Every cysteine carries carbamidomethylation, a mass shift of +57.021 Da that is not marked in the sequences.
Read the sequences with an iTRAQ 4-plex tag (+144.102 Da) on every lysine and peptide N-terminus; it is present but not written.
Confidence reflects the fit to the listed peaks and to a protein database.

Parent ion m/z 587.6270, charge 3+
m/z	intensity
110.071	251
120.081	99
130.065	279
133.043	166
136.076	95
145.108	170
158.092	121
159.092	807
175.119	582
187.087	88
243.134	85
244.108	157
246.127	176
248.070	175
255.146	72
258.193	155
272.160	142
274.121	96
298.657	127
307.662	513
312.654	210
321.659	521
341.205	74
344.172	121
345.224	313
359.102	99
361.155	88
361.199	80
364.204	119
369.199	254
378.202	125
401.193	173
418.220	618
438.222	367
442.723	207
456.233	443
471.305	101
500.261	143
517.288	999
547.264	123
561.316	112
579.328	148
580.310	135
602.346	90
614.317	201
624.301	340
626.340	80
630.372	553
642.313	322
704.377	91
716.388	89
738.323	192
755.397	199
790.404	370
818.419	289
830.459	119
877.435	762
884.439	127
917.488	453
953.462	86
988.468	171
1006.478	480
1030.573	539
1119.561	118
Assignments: 175.119 y1 +R, 361.199 y2 +W, 418.220 y3 +G, 517.288 y4 +V, 630.372 y5 +I, 790.404 y6 +C, 877.435 y7 +S, 1006.478 y8 +E, 1119.561 y9 +L, 369.199 b2 +SH, 456.233 b3 +S, 642.313 b4 +W, 321.659 b4^2, 755.397 b5 +L, 378.202 b5^2, 884.439 b6 +E, 442.723 b6^2, 158.092 y1-NH3, 344.172 y2-NH3, 401.193 y3-NH3, 500.261 y4-NH3, 988.468 y8-H2O, 438.222 b3-H2O, 624.301 b4-H2O, 312.654 b4-H2O^2, 953.462 b7-H2O, 341.205 a2, 614.317 a4, 243.134 internal LE, 244.108 internal GW, 248.070 internal SC, 274.121 internal SW, 361.155 internal SCI, 110.071 imm. H, 133.043 imm. C(cam), 159.092 imm. W, 145.108 intact tag
Candidate peptides: {"SHSWLESCIVGWR": "99%"}
Elemental formula: C76[13C]3H117N22[15N]O21S
Monoisotopic mass: 1759.8586 Da
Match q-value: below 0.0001
Neutral mass: 1759.859 Da
Order not fixed by the main ion series: S1-H2

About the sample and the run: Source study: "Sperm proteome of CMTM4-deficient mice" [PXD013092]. Sample: Mus musculus. Sample conditions: material: sperm; itraq mix: Cmtm4 knockout and wild type. Digestion of the proteins employed trypsin. The measurements were made on Q Exactive.